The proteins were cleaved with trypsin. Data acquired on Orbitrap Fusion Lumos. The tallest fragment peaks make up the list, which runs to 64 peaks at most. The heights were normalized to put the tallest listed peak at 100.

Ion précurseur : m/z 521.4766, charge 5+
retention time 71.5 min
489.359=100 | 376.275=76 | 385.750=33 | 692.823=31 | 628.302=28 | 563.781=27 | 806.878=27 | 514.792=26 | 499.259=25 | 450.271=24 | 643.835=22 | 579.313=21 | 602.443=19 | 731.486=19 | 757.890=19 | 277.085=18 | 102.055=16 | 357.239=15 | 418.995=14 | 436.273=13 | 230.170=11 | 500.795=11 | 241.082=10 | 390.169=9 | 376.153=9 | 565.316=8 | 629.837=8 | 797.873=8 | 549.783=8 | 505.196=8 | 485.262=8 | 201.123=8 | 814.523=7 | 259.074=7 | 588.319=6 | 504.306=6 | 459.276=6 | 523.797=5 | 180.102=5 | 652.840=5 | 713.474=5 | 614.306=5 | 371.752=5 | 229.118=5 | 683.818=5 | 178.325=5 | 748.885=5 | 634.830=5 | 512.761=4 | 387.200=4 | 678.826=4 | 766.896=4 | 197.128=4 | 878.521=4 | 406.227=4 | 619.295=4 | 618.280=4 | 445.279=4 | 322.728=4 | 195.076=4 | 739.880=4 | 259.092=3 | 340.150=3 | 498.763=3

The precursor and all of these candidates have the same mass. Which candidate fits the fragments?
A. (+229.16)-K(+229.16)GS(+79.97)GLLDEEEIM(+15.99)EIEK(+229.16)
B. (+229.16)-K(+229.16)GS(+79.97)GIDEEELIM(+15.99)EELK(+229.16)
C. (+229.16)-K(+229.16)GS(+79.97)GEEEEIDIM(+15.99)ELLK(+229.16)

Answer: C, (+229.16)-K(+229.16)GS(+79.97)GEEEEIDIM(+15.99)ELLK(+229.16). b and y ions matched in the spectrum: 3 for A, 4 for B and 12 for C.

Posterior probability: 99%
What each peak is: 376.275 (y1), 489.359 (y2), 602.443 (y3), 731.486 (y4), 878.521 (y5), 322.728 (b2 2+), 406.227 (b3 2+), 499.259 (b5 2+), 563.781 (b6 2+), 628.302 (b7 2+), 692.823 (b8 2+), 806.878 (b10 2+), 814.523 (y5-CH4SO), 713.474 (b3-H3PO4), 357.239 (b3-H3PO4 2+), 385.750 (b4-H3PO4 2+), 450.271 (b5-H3PO4 2+), 514.792 (b6-H3PO4 2+), 579.313 (b7-H3PO4 2+), 619.295 (b7-H2O 2+), 643.835 (b8-H3PO4 2+), 683.818 (b8-H2O 2+), 757.890 (b10-H3PO4 2+), 797.873 (b10-H2O 2+), 201.123 (internal-ID-CO), 229.118 (internal-ID), 241.082 (internal-EE-H2O), 259.074 (internal-M(+15.99)E-H2O), 259.092 (internal-EE), 277.085 (internal-M(+15.99)E), 376.153 (internal-DIM(+15.99)), 390.169 (internal-IM(+15.99)E), 505.196 (internal-DIM(+15.99)E), 102.055 (imm E), 230.170 (intact tag)